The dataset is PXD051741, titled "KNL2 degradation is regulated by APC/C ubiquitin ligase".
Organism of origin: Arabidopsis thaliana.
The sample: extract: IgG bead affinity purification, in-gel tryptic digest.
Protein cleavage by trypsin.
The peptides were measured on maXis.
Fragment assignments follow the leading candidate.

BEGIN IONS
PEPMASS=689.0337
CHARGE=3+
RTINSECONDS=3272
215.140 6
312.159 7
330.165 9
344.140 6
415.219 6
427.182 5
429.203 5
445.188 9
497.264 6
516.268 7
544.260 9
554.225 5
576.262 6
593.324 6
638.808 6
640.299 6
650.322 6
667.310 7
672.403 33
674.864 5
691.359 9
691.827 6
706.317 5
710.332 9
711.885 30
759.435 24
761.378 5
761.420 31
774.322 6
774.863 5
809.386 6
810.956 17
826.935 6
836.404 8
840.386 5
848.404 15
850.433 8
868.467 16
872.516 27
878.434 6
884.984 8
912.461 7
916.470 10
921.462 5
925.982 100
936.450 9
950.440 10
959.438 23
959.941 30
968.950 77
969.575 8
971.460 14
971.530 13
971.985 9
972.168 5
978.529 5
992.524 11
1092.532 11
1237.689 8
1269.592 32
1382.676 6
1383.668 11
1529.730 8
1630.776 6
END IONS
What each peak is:
m/z 672.403: y6
m/z 759.435: y7
m/z 872.516: y8
m/z 1237.689: y11
m/z 711.885: y13++
m/z 761.420: y14++
m/z 810.956: y15++
m/z 868.467: y16++
m/z 925.982: y17++
m/z 215.140: b2
m/z 330.165: b3
m/z 445.188: b4
m/z 544.260: b5
m/z 674.864: y12-NH3++
m/z 312.159: b3-H2O
m/z 427.182: b4-H2O
m/z 516.268: a5
Peptide call: TLDDVVGQDHLLSPSSLLR
Posterior probability: 99%
Modified residues: none
Calculated mass: 2064.0851 Da
Mass error: -2.8 ppm
Intensity explained: 41%
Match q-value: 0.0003
Order not fixed by the main ion series: T1-L2, G7-Q8, D9-L11, P14-R19